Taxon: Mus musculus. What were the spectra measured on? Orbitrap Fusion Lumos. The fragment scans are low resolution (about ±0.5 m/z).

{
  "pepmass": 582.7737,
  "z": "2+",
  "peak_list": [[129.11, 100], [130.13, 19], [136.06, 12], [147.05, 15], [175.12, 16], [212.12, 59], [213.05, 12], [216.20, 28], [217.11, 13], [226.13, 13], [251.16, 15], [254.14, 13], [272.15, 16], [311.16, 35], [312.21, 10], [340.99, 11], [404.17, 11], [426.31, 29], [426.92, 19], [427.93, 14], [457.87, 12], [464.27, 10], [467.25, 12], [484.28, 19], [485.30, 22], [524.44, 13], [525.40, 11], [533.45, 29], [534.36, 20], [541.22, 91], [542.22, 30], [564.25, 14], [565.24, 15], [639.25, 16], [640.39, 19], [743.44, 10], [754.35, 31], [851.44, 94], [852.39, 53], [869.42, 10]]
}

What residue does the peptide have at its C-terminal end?
R (arginine).

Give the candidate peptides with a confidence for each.
SKPNVPAES[+79.9663]R
ID confidence: 99%

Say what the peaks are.
y8-H3PO4 (851.44), y5-H3PO4 (541.22), y7 (852.39), y5-H2O^2+ (311.16), y7-H3PO4 (754.35), y4 (542.22), b2 (216.20), y6-H3PO4 (640.39), y7^2+ (426.92), y5 (639.25), y1 (175.12)

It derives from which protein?
Serine/arginine-rich splicing factor 4 (Srsf4, Q8VE97), residues 445 to 454.

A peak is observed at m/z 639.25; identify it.
The annotation at m/z 639.25 is y5, which stands for the last 5 residues (PAESR), charge 1+.